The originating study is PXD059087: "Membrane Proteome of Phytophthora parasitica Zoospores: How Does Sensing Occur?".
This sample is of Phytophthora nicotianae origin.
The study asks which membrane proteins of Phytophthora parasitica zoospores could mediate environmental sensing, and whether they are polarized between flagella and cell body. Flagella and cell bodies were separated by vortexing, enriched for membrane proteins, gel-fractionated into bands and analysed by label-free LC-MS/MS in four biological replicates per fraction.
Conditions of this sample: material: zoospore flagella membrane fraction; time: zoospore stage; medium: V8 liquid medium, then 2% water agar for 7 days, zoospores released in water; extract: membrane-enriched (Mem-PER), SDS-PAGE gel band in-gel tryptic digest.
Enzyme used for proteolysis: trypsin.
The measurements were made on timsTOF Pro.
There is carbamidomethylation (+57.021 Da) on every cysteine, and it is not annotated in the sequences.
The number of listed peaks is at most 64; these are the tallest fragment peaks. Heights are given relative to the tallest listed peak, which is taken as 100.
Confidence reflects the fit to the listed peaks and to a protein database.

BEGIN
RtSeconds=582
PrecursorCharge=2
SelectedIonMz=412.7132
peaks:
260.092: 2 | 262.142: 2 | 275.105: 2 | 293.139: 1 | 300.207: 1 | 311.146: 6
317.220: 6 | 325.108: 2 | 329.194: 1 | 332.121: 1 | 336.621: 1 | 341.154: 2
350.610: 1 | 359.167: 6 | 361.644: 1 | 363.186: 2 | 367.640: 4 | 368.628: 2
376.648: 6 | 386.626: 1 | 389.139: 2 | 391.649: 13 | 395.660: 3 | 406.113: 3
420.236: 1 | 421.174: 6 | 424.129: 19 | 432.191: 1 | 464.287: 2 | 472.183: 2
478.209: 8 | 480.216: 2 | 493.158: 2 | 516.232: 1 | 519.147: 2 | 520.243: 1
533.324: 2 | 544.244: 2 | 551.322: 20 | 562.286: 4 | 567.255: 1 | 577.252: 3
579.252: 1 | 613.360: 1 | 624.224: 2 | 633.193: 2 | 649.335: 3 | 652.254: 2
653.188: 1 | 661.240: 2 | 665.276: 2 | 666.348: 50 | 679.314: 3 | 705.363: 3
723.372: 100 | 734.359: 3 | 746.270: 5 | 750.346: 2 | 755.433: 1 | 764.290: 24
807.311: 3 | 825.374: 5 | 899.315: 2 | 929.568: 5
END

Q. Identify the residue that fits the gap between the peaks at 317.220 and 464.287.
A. A difference of 147.067 is observed; it matches phenylalanine (F), residue mass 147.068.

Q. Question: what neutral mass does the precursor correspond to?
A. The expression (m/z − 1.00728) × 2 evaluates to 823.412 Da.

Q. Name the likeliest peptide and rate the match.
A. TGDSFAVK
Assignment confidence: confident, 99%

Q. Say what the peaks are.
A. 317.220 -> y3, 421.174 -> internal DSFA, 464.287 -> y4, 551.322 -> y5, 666.348 -> y6, 705.363 -> y7-H2O, 723.372 -> y7